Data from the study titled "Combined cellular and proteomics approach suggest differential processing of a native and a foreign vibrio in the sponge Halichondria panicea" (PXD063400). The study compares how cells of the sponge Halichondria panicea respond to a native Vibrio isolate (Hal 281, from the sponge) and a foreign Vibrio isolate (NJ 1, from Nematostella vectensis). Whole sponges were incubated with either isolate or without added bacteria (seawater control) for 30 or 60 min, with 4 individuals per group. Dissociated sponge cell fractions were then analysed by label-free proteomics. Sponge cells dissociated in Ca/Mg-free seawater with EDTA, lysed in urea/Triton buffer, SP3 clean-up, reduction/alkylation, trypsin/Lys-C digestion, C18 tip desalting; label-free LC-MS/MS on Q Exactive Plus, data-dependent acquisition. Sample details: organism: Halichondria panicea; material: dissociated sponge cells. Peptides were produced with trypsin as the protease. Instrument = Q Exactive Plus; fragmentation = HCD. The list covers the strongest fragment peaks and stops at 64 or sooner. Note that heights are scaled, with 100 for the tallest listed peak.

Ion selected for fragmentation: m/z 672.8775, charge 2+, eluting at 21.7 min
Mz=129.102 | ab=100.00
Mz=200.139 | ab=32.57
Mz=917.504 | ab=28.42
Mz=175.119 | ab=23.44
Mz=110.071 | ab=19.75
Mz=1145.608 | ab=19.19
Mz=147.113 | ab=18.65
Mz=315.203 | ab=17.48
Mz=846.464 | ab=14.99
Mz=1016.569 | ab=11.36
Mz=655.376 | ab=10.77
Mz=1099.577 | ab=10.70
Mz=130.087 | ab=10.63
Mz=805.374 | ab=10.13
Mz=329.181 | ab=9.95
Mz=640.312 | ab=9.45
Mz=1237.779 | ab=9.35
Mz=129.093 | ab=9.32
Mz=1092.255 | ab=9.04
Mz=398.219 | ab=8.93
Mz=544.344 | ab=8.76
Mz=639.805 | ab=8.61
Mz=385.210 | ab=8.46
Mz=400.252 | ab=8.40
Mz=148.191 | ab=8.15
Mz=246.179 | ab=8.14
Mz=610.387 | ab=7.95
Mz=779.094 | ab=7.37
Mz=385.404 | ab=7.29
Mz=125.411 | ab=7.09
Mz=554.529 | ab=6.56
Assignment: AKEVANSTANLVK
Assignment confidence: 99%
Modifications: none
Theoretical neutral mass: 1343.7409 Da
Precursor mass error: -0.3 ppm
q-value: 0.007
Cleavage: one end was not made by the enzyme
Order taken from the database: A1-K2, N6-T8, A9-L11
Peak identities:
- 147.113: y1 +K
- 246.179: y2 +V
- 544.344: y5 +ANL
- 846.464: y8 +NST
- 917.504: y9 +A
- 1016.569: y10 +V
- 1145.608: y11 +E
- 200.139: b2 +AK
- 329.181: b3 +E
- 1099.577: b11
- 129.102: y1-H2O
- 130.087: y1-NH3